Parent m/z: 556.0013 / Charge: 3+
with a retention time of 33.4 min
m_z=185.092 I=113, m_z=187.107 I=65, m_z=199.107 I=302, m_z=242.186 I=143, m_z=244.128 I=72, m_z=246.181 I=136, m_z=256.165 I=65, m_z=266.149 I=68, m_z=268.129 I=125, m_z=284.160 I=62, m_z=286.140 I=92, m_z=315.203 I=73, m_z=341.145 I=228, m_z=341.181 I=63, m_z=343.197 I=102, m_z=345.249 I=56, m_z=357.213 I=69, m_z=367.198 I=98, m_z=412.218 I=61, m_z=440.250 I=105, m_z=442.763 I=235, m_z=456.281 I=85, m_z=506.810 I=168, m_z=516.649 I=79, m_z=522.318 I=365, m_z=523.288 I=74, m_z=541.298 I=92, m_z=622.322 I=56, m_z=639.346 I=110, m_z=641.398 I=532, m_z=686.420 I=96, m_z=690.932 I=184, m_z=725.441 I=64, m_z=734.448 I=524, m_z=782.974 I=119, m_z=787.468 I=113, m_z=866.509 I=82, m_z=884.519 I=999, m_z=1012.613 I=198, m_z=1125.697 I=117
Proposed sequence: TPSVGVIKPTNVQVVK
Probability correct: 99%
Competing matches: -
Formula: C75H132N20O22
Calculated mass: 1664.9825 Da
Backbone bonds with an ion: 11 of 15
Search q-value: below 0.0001
Taxon: Chaetomium thermophilum
Neutral mass: 1664.982 Da
Labelled peaks: {"internal PS": 185.092, "internal SV": 187.107, "b2": 199.107, "internal IK": 242.186, "internal SVG": 244.128, "y2": 246.181, "internal VGV": 256.165, "internal PSV-H2O": 266.149, "b3-H2O": 268.129, "internal PSV": 284.160, "b3": 286.140, "internal PSVG": 341.181, "internal SVGV": 343.197, "y3": 345.249, "b4-H2O": 367.198, "internal PTNV": 412.218, "internal PSVGV": 440.250, "y8++": 442.763, "y4-NH3": 456.281, "y9++": 506.810, "y15+++": 522.318, "b6-H2O": 523.288, "b6": 541.298, "internal PTNVQV": 639.346, "y12++": 641.398, "y6": 686.420, "y13++": 690.932, "y14-H2O++": 725.441, "y14++": 734.448, "y15++": 782.974, "y7": 787.468, "y8-H2O": 866.509, "y8": 884.519, "y9": 1012.613, "y10": 1125.697}

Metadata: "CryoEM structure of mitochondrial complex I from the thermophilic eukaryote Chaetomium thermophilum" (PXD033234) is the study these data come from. The sample is from Thermochaetoides thermophila. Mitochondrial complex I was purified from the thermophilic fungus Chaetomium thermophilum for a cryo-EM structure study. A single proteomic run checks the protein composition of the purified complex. Sample details: material: purified mitochondrial complex I. Enzymatic digestion was performed using trypsin. The peptide ions were fragmented by HCD; the mass spectrometer was Orbitrap Fusion Lumos.